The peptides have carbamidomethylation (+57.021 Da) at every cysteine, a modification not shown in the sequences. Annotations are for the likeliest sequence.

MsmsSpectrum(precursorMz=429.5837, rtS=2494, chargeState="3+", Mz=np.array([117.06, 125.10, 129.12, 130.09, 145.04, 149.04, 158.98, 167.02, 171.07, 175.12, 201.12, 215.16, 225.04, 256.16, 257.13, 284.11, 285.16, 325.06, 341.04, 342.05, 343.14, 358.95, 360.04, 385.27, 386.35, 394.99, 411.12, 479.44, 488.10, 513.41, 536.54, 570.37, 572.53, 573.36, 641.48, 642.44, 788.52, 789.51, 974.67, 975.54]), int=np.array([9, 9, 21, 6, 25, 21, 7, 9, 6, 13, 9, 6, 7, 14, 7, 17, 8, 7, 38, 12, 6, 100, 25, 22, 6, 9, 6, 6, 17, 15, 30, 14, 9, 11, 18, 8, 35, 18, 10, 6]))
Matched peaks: y1 +R = 175.12; y3 +PL = 385.27; y4 +K = 513.41; y5 +K = 641.48; y6 +F = 788.52; y6²⁺ = 394.99; y7 +W = 974.67; y7²⁺ = 488.10; y8²⁺ +P = 536.54; b2 +SG = 145.04; a2 = 117.06; W immonium = 158.98; y3 M+1 = 386.35; y5 M+1 = 642.44; y6 M+1 = 789.51; y7 M+1 = 975.54
Rank 1: SGAPWFKKPLR, 99%
Modified residues: none; Theoretical neutral mass: 1285.7295 Da; Error: -0.2 ppm; Explained intensity: 40%; Bonds covered: 8 of 10; Measured neutral mass: 1285.729 Da; Stretches of unproven order: S1-G2, P9-L10

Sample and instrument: Sample origin: Mus musculus. For digestion, trypsin was used. Fragment m/z values are accurate only to about 0.5.